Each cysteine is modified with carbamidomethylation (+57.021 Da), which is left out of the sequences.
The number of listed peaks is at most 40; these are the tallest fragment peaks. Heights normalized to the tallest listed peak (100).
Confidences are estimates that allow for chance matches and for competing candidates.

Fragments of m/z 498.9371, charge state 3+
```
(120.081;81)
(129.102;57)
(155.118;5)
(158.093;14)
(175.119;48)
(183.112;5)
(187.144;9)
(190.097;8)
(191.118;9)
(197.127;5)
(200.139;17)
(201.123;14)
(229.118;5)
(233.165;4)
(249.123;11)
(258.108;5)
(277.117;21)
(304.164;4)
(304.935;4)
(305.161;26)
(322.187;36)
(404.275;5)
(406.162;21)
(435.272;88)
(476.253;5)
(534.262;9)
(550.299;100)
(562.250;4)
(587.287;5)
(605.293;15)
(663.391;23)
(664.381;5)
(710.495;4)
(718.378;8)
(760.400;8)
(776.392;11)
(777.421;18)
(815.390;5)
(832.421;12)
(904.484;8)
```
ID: AKFEELNIDLFR
Posterior probability: 0.98
PTMs: none
Elemental formula: C69H107N17O20
Calculated monoisotopic mass: 1493.7878 Da
Error: +1.1 ppm
Explained intensity: 76%
Bond coverage: 9 of 11
Protein: Uncharacterized protein (DPMN_156142, A0A9D4FP92)
Protein's organism: Dreissena polymorpha
Precursor neutral mass: 1493.789 Da
Fragment matches:
m/z 550.299: y4
m/z 435.272: y3
m/z 120.081: imm. F
m/z 175.119: y1
m/z 322.187: y2
m/z 305.161: y2-NH3
m/z 406.162: int FEE
m/z 277.117: int FE
m/z 777.421: y6
m/z 200.139: b2
m/z 605.293: b5
m/z 158.093: y1-NH3
m/z 201.123: int ID-CO
m/z 832.421: b7
m/z 249.123: int FE-CO
m/z 760.400: y6-NH3
m/z 718.378: b6
m/z 229.118: int ID
m/z 183.112: b2-NH3
m/z 587.287: b5-H2O
m/z 815.390: b7-NH3
m/z 476.253: b4

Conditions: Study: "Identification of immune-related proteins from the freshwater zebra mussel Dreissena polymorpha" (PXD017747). Species sampled: Dreissena polymorpha. The sample was digested using trypsin. These spectra were measured on Q Exactive HF.